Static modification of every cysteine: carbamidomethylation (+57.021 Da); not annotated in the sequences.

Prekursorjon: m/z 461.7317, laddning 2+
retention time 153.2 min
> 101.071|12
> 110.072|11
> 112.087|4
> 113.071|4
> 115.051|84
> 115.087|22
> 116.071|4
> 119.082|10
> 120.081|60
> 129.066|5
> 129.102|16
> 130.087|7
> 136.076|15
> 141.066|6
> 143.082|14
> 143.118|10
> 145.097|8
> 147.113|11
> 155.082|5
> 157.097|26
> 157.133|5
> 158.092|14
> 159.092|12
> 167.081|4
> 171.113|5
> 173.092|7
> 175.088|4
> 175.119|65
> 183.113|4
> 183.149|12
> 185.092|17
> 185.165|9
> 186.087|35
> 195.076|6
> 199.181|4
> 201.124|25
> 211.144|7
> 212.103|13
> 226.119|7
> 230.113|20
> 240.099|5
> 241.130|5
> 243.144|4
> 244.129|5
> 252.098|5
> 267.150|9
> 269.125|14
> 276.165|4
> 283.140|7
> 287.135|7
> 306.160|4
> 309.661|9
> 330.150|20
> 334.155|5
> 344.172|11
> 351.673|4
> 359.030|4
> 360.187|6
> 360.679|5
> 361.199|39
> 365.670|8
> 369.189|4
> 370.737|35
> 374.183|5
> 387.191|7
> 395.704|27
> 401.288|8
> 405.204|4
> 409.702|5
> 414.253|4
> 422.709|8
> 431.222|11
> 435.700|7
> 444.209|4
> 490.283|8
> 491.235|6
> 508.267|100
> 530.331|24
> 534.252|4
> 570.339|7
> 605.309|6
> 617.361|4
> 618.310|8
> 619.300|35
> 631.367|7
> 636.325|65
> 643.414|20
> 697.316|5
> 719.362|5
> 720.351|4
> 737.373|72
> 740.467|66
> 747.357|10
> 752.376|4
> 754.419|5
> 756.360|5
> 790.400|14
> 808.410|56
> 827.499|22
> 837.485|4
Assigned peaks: y1+ at 175.119 | y2+ at 361.199 | y3+ at 508.267 | y4+ at 636.325 | y5+ at 737.373 | y5++ at 369.189 | y6+ at 808.410 | b1+ at 115.051 | b2+ at 186.087 | b3+ at 287.135 | y2-NH3+ at 344.172 | y3-NH3+ at 491.235 | y4-NH3+ at 619.300 | y5-H2O+ at 719.362 | y5-NH3+ at 720.351 | y5-H2O++ at 360.187 | y5-NH3++ at 360.679 | y6-H2O+ at 790.400 | y6-H2O++ at 395.704 | b3-H2O+ at 269.125 | a2+ at 158.092 | int(AT-CO) at 145.097 | int(AT-H2O) at 155.082 | int(AT) at 173.092 | int(TQ-H2O) at 212.103 | int(TQ) at 230.113 | int(FW-CO) at 306.160 | int(FW) at 334.155 | imm. Q at 101.071 | imm. R-NH3 at 112.087 | imm. F at 120.081 | imm. W at 159.092
Peptide candidates:
#1 (carb)-AATQFWR	firm
Modifications: carbamylation on the N-terminus
Chemical formula: C42H59N13O11
Calculated monoisotopic mass: 921.4457 Da
Mass error: +3.4 ppm
Explained intensity: 55%
Backbone bonds with an ion: 6 of 6
Protein's organism: Homo sapiens
Observed mass: 921.449 Da
Order taken from the database: none

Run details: The specimen is from Homo sapiens. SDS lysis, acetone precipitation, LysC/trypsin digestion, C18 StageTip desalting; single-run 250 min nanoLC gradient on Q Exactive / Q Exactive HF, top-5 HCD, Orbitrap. Protease: trypsin. The data were collected using HCD fragmentation.